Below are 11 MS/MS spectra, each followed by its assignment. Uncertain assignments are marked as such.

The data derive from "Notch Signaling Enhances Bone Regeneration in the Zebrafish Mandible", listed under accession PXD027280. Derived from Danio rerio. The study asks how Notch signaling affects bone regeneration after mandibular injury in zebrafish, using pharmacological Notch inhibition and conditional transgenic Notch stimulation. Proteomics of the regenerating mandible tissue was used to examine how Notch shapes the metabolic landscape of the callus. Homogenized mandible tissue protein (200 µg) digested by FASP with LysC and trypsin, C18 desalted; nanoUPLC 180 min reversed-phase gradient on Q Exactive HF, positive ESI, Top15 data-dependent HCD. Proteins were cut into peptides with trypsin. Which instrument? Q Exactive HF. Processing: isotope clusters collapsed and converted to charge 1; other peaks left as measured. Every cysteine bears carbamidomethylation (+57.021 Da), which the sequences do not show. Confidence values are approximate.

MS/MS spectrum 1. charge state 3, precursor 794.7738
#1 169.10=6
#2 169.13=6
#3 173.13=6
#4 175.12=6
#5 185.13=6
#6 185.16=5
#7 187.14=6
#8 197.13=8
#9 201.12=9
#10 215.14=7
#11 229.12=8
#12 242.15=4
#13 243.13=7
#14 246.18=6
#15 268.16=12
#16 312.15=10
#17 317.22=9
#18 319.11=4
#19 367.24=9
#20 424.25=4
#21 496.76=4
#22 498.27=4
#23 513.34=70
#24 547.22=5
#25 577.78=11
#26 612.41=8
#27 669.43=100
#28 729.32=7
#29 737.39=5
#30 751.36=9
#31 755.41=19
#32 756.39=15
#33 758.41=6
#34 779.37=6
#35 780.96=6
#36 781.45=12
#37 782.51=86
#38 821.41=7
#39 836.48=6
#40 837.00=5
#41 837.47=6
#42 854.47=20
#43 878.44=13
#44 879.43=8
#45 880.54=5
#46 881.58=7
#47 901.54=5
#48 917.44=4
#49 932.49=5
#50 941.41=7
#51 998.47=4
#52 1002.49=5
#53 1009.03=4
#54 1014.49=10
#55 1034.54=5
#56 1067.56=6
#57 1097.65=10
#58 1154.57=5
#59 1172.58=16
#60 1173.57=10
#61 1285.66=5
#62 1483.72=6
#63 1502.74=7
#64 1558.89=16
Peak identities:
internal VP-CO	169.13
internal TV-CO	173.13
b2	185.13
internal VP	197.13
internal TV	201.12
internal LD	229.12
b3	242.15
y2	246.18
internal PVA	268.16
y3	317.22
internal CSA	319.11
internal LGVP	367.24
y5	513.34
y6	612.41
y7	669.43
b9-H2O	737.39
b9	755.41
y8	782.51
b10	854.47
y9	881.58
b11	1014.49
y11	1097.65
b13-H2O	1154.57
b13	1172.58
b14	1285.66
b16-H2O	1483.72
Top hit: AIGSGAQGIVCSALDTVLGVPVAVK 99%

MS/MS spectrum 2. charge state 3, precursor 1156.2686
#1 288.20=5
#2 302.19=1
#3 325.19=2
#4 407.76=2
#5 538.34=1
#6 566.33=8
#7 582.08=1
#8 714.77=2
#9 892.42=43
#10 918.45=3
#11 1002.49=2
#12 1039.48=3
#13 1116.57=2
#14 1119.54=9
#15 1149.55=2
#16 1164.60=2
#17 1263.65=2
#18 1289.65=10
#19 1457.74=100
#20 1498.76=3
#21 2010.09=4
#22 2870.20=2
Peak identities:
y2	288.20
internal NIP	325.19
internal PAGINI	566.33
y7	892.42
y9	1119.54
b10	1164.60
b11	1263.65
y11	1289.65
y13	1457.74
b19	2010.09
Top hit: FLKPDFTSLDVLTFAGSGIPAGINIPNYDDIR 60%

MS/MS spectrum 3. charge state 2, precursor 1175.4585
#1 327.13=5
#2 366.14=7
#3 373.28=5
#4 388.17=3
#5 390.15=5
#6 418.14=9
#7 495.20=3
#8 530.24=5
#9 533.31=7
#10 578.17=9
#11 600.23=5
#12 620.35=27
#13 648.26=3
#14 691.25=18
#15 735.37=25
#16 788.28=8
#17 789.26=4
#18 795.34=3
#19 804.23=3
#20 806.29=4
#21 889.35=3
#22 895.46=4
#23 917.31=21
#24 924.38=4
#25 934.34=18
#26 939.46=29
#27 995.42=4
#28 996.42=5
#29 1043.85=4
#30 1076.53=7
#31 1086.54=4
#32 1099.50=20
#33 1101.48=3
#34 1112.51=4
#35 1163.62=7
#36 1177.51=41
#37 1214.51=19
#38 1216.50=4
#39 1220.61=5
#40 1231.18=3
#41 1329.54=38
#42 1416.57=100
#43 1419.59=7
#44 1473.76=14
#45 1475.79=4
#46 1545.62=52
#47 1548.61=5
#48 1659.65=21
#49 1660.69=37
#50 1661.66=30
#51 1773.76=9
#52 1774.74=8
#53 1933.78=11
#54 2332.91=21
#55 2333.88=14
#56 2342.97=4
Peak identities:
y3	373.28
internal CLN	388.17
b4	418.14
y4	533.31
b5	578.17
y5	620.35
b6	691.25
y6	735.37
b7-NH3	788.28
b8-NH3	917.31
b8	934.34
y8	939.46
y9	1099.50
y10	1214.51
y11	1329.54
y12	1416.57
y13	1545.62
y14	1659.65
Top hit: AGCECLNESDDCGFDSCLIK 99%

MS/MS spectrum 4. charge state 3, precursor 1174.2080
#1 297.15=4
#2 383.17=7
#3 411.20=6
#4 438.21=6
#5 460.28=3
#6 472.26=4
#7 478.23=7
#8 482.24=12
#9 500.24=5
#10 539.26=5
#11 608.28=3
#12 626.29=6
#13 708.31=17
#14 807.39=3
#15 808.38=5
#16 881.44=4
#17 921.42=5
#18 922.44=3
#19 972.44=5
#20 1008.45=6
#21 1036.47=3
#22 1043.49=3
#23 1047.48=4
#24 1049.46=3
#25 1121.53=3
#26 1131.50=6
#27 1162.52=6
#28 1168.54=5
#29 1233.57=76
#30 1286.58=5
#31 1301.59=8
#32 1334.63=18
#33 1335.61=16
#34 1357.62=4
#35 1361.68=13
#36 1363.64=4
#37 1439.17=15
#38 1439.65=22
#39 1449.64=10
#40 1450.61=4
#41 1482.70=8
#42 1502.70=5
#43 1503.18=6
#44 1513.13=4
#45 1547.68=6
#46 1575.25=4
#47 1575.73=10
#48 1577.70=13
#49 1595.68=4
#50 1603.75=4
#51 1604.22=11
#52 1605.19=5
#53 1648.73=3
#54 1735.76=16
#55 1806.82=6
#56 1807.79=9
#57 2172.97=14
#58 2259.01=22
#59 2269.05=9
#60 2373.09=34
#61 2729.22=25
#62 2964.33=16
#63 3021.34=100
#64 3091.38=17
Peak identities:
b4-H2O	297.15
b6-H2O	411.20
y4	478.23
b7-H2O	482.24
b7	500.24
b8-H2O	539.26
y11-H2O++	608.28
b9-H2O	626.29
y6	708.31
y7	807.39
y8	921.42
b22++	972.44
b23++	1036.47
y20++	1043.49
b12	1049.46
p-NH3+++	1168.54
y11	1233.57
y12	1334.63
b29++	1357.62
y27++	1439.17
y13	1449.64
y28++	1482.70
y29-NH3++	1502.70
y14	1577.70
y32++	1603.75
y15	1648.73
y16	1735.76
y17	1806.82
y21	2172.97
y23	2373.09
y28	2964.33
y29	3021.34
Top hit: VGGTGGAGSFEEVLSSAAHASAQDTPTNNVTESSER 99%

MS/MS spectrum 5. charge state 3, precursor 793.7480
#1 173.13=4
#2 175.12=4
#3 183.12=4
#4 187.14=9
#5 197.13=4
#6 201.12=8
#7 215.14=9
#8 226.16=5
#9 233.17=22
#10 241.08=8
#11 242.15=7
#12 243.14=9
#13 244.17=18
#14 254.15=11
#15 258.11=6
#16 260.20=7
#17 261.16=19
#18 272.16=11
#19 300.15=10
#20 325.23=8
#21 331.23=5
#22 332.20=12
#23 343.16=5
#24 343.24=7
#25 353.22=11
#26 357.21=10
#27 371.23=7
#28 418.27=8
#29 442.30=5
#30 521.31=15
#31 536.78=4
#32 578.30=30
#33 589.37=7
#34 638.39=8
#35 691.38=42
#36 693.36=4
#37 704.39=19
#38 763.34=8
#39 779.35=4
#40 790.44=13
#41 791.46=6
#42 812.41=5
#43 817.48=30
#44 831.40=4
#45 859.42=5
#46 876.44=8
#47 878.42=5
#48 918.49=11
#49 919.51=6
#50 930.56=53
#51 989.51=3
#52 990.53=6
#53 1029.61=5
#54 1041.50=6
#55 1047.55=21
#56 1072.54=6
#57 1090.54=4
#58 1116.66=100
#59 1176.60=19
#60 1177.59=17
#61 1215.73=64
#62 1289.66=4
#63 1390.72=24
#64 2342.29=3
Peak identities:
y4-NH3++	201.12
a2	233.17
internal SAL-H2O	254.15
y2	260.20
b2	261.16
internal SAL	272.16
y3	331.23
b3	332.20
internal NDL	343.16
y4	418.27
y5	578.30
y6	691.38
b7	763.34
y7	790.44
b9	989.51
y9	1047.55
b10-H2O	1072.54
y10	1176.60
y12	1390.72
Top hit: IFAMANDLITIEEQVLCSALK 99%

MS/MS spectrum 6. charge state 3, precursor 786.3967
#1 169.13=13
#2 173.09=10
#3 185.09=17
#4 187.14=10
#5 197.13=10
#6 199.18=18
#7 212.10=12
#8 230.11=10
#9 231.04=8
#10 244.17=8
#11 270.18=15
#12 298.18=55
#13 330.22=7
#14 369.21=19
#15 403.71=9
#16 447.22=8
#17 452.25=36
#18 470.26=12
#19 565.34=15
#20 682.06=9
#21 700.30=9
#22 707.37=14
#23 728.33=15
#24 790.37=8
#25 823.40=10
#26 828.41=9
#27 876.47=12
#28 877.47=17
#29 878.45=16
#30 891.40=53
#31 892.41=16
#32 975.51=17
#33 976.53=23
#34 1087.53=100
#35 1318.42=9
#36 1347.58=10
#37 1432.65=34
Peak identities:
internal PV-CO	169.13
internal AT	173.09
b2	185.09
internal PV	197.13
internal NP	212.10
internal TQ	230.11
a3	270.18
b3	298.18
b4	369.21
b5-H2O	452.25
b5	470.26
b6-H2O	565.34
y6	891.40
y8	1087.53
y12	1432.65
Top hit: [Acetyl]-AALATLTQLSSGNPVYENFYR 90%

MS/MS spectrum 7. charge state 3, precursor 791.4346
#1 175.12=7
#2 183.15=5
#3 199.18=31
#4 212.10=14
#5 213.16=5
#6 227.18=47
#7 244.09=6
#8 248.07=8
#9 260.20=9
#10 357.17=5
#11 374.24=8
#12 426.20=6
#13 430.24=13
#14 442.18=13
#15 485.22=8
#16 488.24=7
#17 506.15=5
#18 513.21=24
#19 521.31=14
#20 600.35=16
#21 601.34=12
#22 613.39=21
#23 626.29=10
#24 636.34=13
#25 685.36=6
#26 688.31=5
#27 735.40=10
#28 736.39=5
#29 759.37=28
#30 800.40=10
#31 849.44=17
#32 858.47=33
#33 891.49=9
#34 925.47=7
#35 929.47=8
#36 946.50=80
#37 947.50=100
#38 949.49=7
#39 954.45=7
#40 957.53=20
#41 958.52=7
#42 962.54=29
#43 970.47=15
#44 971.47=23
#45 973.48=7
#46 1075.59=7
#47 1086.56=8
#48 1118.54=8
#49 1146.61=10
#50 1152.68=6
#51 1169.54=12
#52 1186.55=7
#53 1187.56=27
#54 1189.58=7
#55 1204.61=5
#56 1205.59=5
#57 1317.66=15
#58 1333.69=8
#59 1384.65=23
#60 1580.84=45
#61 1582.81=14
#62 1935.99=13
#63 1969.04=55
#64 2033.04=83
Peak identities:
a2	199.18
b2	227.18
y2	260.20
y3	374.24
y4	521.31
y5	636.34
y6	735.40
y8-H2O	929.47
y8	947.50
y17	1935.99
y18-CH4SO	1969.04
y18	2033.04
Top hit: LIIPSLSRPTISM[Oxidation]PDVDFNLK 90%

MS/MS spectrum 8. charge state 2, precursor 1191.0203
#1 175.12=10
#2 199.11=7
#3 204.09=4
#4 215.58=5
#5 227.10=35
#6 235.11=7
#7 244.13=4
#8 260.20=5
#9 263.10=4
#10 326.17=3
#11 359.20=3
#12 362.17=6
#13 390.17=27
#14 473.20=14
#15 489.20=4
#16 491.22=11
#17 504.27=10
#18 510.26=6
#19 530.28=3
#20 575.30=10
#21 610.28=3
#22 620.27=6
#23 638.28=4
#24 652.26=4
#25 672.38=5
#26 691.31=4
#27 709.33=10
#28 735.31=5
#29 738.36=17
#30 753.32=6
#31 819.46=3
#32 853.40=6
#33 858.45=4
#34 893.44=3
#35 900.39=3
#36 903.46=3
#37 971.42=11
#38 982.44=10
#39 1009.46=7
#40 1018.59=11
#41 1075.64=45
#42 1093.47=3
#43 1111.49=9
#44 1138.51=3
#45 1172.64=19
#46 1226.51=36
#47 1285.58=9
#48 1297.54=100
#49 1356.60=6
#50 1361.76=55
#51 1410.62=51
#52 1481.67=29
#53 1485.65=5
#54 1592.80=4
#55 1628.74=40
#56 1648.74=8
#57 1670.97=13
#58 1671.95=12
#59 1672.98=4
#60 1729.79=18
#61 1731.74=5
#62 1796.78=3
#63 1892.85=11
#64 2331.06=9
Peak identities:
internal PE-CO	199.11
internal PE	227.10
a2	235.11
y2	260.20
b2	263.10
internal PEY	390.17
b4	489.20
internal PEYT	491.22
y4	504.27
y5	575.30
internal PEYTF	638.28
b5	652.26
b6-H2O	735.31
y6	738.36
b6	753.32
y7	853.40
b8	971.42
y8	982.44
y9-H2O	1093.47
y9	1111.49
y10	1226.51
y11	1297.54
y12	1410.62
y13	1481.67
y14	1628.74
y15	1729.79
y16	1892.85
Top hit: DFPEYTFAIADEEDYADELK 99%

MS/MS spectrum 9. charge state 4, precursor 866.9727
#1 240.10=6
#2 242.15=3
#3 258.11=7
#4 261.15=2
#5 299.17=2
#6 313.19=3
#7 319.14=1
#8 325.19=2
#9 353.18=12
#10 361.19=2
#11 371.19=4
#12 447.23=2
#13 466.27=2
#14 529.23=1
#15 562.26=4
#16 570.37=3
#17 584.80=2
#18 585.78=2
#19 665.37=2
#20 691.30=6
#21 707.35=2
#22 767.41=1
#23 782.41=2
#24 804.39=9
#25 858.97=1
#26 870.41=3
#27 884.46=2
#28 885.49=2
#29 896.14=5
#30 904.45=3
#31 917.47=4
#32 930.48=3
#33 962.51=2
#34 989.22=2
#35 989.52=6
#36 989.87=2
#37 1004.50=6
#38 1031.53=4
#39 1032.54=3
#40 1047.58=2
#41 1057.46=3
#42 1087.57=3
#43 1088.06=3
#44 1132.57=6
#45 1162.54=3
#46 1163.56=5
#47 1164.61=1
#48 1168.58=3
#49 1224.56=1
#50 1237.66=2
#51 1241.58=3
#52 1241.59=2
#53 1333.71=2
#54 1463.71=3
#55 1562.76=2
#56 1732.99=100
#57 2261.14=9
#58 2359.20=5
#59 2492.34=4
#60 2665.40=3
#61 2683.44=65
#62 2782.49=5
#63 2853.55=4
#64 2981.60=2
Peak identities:
b2-H2O	240.10
b2	258.11
internal QAV	299.17
internal LQA	313.19
b3-H2O	353.18
b3	371.19
b4-H2O	466.27
y10++	584.80
b6-H2O	665.37
y7	767.41
y8	930.48
y17++	962.51
y9	1031.53
y19++	1087.57
y10	1168.58
y24-NH3++	1333.71
y20	2261.14
y24-H2O	2665.40
y24	2683.44
y25	2782.49
y26	2853.55
y27	2981.60
Top hit: EQLLQAVPLLVSHLQAESIVQHTYAAHALER 90%

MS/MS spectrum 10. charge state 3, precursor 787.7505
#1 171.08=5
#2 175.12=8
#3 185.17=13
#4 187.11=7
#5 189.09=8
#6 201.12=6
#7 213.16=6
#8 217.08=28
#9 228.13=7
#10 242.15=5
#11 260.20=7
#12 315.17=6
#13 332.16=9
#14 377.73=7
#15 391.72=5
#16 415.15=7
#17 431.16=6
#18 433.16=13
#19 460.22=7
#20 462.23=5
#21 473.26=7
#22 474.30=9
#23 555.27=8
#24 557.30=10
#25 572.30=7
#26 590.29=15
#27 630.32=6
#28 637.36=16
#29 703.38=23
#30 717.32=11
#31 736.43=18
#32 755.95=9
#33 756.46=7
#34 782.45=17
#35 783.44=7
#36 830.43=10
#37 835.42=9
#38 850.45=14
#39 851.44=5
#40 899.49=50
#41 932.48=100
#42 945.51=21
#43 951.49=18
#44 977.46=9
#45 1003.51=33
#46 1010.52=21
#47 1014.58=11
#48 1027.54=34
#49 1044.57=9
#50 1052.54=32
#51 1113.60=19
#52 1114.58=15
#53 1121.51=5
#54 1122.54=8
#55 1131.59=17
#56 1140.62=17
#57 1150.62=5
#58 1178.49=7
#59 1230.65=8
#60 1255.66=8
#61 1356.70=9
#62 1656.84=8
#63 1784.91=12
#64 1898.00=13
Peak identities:
internal SVQ	315.17
b7++	391.72
internal PSMD	431.16
b8++	473.26
b5-NH3	555.27
b10-H2O++	557.30
b5	572.30
b7	782.45
y7	835.42
y8	932.48
b8	945.51
y9	1003.51
b9-NH3	1027.54
b9	1044.57
b10-H2O	1113.60
b10-NH3	1114.58
b10	1131.59
Top hit: KTDLNPIYVSVQAPSMDILEK 90%

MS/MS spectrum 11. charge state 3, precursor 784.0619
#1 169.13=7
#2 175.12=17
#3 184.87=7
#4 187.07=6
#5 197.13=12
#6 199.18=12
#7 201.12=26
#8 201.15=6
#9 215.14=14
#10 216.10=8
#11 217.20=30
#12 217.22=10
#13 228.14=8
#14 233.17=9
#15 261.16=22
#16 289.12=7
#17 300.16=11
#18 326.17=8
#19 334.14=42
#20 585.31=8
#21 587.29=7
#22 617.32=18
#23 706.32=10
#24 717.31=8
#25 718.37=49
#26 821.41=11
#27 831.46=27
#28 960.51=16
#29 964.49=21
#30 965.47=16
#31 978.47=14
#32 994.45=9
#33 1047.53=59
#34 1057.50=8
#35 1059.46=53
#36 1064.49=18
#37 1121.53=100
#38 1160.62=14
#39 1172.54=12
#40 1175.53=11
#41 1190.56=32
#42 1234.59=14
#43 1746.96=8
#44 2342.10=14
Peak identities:
y2	261.16
y5-H2O++	300.16
b3	326.17
y5	617.32
y6	718.37
y7	831.46
y8	960.51
y9	1047.53
b10-H2O	1059.46
y10	1160.62
b11-H2O	1172.54
b11	1190.56
Top hit: LPDLEGDSYSLISEITNLENK 90%